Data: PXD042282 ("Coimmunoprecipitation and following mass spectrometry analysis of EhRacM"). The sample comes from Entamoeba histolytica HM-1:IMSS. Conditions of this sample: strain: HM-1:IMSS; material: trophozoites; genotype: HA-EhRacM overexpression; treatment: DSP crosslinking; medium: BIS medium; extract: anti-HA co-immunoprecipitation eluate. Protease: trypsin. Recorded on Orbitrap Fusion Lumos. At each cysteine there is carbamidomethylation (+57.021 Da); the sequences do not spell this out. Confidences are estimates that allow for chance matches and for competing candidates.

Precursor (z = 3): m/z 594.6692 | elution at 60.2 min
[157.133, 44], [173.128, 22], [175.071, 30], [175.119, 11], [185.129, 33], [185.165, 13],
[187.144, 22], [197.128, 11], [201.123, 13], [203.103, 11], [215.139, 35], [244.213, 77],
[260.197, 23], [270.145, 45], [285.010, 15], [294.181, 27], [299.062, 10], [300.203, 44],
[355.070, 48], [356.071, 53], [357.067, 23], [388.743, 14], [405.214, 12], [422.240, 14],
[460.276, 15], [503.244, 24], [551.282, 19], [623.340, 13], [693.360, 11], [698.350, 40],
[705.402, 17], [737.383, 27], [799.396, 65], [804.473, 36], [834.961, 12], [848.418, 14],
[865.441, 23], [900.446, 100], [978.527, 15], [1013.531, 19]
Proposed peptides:
1) IALVHNGVIQNYAEIK, probability 99%
Chemical formula: C81H132N22O23 | Mass error: +1.2 ppm | Cleavages seen: 10 of 15 | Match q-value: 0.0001 | Protein: Glutamine--fructose-6-phosphate aminotransferase [isomerizing] (EHI_029560, C4M7V7) | Residues the ladder does not order: L3-V4, H5-G7, A13-E14, I15-K16
Peak labels: y2+ 260.197, y4+ 460.276, y5+ 623.340, y6+ 737.383, y7+ 865.441, y8+ 978.527, y12++ 693.360, y15++ 834.961, b2+ 185.129, b7+ 705.402, b8+ 804.473, y7-NH3+ 848.418, a2+ 157.133
Apparently also in the isolation window: SSLTTFEQFK (2+), giving b2+ 175.071, y2+ 294.181, y3+ 422.240, y4+ 551.282, y5+ 698.350, y6+ 799.396, y7+ 900.446, y8+ 1013.531